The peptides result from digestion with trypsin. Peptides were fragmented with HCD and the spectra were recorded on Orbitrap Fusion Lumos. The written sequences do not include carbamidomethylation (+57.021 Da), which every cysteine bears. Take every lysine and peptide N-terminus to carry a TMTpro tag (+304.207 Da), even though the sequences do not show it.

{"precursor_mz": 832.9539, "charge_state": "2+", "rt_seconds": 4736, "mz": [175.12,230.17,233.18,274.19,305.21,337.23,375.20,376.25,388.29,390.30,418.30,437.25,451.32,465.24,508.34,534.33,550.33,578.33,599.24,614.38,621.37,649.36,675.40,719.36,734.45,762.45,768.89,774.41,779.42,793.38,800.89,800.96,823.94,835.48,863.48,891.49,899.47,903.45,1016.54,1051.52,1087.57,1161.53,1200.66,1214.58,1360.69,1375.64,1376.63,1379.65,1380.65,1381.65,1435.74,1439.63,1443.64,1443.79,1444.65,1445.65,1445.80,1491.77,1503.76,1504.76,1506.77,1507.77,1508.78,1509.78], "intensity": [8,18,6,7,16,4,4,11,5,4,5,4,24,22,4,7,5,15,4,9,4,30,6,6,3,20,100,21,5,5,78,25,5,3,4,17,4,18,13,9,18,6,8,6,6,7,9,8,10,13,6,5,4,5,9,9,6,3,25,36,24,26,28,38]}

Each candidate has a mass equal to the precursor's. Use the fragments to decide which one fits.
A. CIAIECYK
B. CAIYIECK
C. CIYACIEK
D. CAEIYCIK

Option A.

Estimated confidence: near certain
Ions assigned: 451.32: y1 +K; 614.38: y2 +Y; 774.41: y3 +C; 903.45: y4 +E; 1016.54: y5 +I; 1087.57: y6 +A; 1200.66: y7 +I; 465.24: b1 +C; 578.33: b2 +I; 649.36: b3 +A; 762.45: b4 +I; 891.49: b5 +E; 1051.52: b6 +C; 1214.58: b7 +Y; 437.25: a1; 550.33: a2; 621.37: a3; 734.45: a4; 823.94: parent-H2O²⁺; 305.21: intact tag